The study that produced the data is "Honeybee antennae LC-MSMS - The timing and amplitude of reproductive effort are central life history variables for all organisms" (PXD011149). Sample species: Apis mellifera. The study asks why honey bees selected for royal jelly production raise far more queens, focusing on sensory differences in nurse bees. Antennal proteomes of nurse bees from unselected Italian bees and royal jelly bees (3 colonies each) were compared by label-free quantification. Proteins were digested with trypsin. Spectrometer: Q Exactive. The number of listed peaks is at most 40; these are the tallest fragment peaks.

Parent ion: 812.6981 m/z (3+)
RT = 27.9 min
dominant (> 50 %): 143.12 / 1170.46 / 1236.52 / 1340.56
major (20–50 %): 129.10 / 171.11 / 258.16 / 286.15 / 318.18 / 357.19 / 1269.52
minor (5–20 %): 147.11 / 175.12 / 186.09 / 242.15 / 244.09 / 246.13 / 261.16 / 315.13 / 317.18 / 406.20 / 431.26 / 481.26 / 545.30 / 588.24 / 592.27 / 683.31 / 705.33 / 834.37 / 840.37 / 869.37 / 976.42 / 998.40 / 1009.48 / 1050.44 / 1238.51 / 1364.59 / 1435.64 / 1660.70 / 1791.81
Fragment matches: {"y1": 147.11, "y2": 261.16, "y3": 318.18, "y4": 431.26, "y5": 545.30, "y6": 705.33, "y7": 834.37, "y9": 1050.44, "y11": 1236.52, "y13": 1435.64, "y16": 1791.81, "y17++": 976.42, "b2": 171.11, "b3": 242.15, "y1-H2O": 129.10, "b11-NH3++": 592.27, "a2": 143.12, "int AN": 186.09, "int NE": 244.09, "int ANE": 315.13}
Candidates, best first:
- GIANEC(+57.02)IENAKGETDEC(+57.02)NIGNK 99%
Modified residues: carbamidomethylation on C6 and carbamidomethylation on C17 | Calculated mass: 2435.0693 Da | Matched intensity: 54% | Bond coverage: 14 of 21 | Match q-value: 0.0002 | Protein: Odorant binding protein 2 precursor (Obp2, A0A8U0WQ64) | Location: 110-131 | Organism: Apis mellifera | Observed mass: 2435.072 Da | Residues whose order the peaks leave open: G1-I2, N4-E5, I7-N9, A10-K11, G12-E13, T14-D15